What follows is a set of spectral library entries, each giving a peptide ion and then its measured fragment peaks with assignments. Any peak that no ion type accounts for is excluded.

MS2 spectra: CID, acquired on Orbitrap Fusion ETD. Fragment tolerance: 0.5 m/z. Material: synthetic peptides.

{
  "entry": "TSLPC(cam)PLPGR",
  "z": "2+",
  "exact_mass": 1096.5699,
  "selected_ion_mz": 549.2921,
  "productMz": [284.05, 302.08, 329.14, 398.76, 455.30, 539.32, 559.18, 699.23, 751.26, 769.29, 770.32, 796.35, 797.32],
  "h": [11, 3, 9, 100, 25, 16, 1, 2, 2, 6, 1, 38, 7],
  "ion": ["b3-H2O", "b3", "y3", "y7++", "y8++", "y5", "b5", "y6", "b7-H2O", "b7", "b7 iso1", "y7", "y7 iso1"]
}
Assignment confidence: 99%

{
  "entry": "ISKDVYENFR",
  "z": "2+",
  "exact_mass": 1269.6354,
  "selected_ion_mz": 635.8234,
  "productMz": [322.17, 329.11, 419.13, 426.17, 436.16, 444.18, 515.28, 525.26, 535.74, 543.26, 565.22, 566.19, 579.29, 626.59, 706.23, 728.25, 729.22, 827.33, 828.35, 835.31, 942.32, 943.34, 1070.37, 1096.49],
  "h": [5, 5, 7, 8, 22, 21, 5, 7, 100, 29, 26, 5, 89, 80, 11, 87, 18, 46, 11, 10, 94, 23, 8, 5],
  "ion": ["y2", "b3", "y3-NH3", "b4-H2O", "y3", "b4", "a5", "b5-H2O", "y8++", "b5", "y4", "y4 iso1", "y9++", "parent-H2O++", "b6", "y5", "y5 iso1", "y6", "y6 iso1", "b7", "y7", "y7 iso1", "y8", "b9"]
}
Assignment confidence: 99%

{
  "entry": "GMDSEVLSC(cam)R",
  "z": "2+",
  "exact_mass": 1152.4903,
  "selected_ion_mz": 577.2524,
  "productMz": [188.93, 303.96, 335.07, 391.12, 422.12, 423.01, 502.07, 520.14, 535.25, 536.19, 568.27, 601.19, 619.22, 634.29, 635.26, 714.27, 732.22, 733.20, 763.39, 819.31, 850.29, 965.37, 979.32],
  "h": [2, 3, 8, 2, 37, 4, 6, 12, 29, 4, 100, 7, 15, 20, 6, 4, 23, 4, 4, 7, 4, 7, 3],
  "ion": ["b2", "b3", "y2", "b4", "y3", "y3 iso1", "b5-H2O", "b5", "y4", "y4 iso1", "parent-H2O++", "b6-H2O", "b6", "y5", "y5 iso1", "b7-H2O", "b7", "b7 iso1", "y6", "b8", "y7", "y8", "b9"]
}
Assignment confidence: 99%

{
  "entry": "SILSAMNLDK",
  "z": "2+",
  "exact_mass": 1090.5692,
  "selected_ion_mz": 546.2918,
  "productMz": [173.07, 201.09, 262.05, 314.14, 375.15, 383.17, 401.16, 437.31, 446.20, 454.12, 455.11, 472.22, 473.09, 489.26, 490.20, 537.46, 620.22, 621.23, 691.25, 692.35, 717.28, 778.31, 779.32, 830.34, 831.31, 891.38, 892.34, 945.36, 946.39],
  "h": [23, 25, 4, 14, 2, 2, 7, 3, 27, 8, 1, 6, 1, 9, 1, 26, 20, 3, 15, 3, 1, 49, 11, 4, 1, 100, 22, 5, 1],
  "ion": ["a2", "b2", "y2", "b3", "y3", "b4-H2O", "b4", "y8-H2O++", "y8++", "b5-H2O", "b5-H2O iso1", "b5", "b5 iso1", "y4", "y4 iso1", "parent-H2O++", "y5", "y5 iso1", "y6", "y6 iso1", "b7", "y7", "y7 iso1", "b8", "b8 iso1", "y8", "y8 iso1", "b9", "b9 iso1"]
}
Assignment confidence: 99%